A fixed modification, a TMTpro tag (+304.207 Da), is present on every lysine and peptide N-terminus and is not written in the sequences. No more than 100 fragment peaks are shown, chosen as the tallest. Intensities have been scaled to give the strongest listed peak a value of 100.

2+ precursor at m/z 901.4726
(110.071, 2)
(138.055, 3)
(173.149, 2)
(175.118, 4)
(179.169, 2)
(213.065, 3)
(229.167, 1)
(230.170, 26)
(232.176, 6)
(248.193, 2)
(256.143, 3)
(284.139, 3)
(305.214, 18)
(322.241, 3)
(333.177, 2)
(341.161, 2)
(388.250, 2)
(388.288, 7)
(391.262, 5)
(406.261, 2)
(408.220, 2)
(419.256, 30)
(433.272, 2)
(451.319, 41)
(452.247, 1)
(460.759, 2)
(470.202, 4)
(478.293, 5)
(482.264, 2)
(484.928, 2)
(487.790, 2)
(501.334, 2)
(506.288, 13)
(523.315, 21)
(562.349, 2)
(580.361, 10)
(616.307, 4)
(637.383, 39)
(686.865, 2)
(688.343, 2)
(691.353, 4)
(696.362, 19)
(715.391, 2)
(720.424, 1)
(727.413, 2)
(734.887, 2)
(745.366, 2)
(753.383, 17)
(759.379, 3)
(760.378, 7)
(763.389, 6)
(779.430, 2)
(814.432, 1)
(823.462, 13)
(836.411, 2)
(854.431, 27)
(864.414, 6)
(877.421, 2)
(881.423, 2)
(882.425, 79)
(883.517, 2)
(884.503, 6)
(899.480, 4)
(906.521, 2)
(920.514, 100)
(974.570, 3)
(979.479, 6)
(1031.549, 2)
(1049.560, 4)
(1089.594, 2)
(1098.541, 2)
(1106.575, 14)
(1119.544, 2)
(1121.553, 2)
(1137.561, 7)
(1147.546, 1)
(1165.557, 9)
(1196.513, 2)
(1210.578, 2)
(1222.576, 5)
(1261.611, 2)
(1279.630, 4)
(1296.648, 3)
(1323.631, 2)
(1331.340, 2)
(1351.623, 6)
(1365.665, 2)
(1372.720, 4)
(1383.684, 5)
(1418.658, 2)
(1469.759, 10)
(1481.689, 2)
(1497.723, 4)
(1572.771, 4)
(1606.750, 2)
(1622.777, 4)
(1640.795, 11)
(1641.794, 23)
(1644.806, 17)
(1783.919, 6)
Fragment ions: 256.143: PW-CO internal, 284.139: PW internal, 305.214: intact tag, 341.161: PWG internal, 391.262: a1, 419.256: b1, 451.319: y1, 452.247: y5-NH3²⁺, 460.759: y5²⁺, 470.202: GEPW internal, 478.293: a2, 506.288: b2, 562.349: y2-H2O, 580.361: y2, 637.383: y3, 696.362: b3, 753.383: b4, 823.462: y4, 854.431: a5, 864.414: b5-H2O, 882.425: b5, 920.514: y5, 979.479: b6, 1031.549: y6-H2O, 1049.560: y6, 1106.575: y7, 1137.561: a7, 1147.546: b7-H2O, 1165.557: b7, 1222.576: b8, 1279.630: y8-NH3, 1296.648: y8, 1323.631: a9, 1351.623: b9, 1365.665: y9-H2O, 1383.684: y9
What it could be:
1. NSW(+3.99)GEPWGEK	highly likely
Mods: oxidation to kynurenine on W3
Molecular formula: C69[13C]14H122N16[15N]4O24
Monoisotopic mass: 1800.9292 Da
Mass error: +0.8 ppm
Matched intensity: 66%
Neutral mass: 1800.931 Da

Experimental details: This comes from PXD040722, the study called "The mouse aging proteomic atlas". Source organism: Mus musculus. The proteins had been digested by trypsin. The peptides were measured on Orbitrap Fusion Lumos.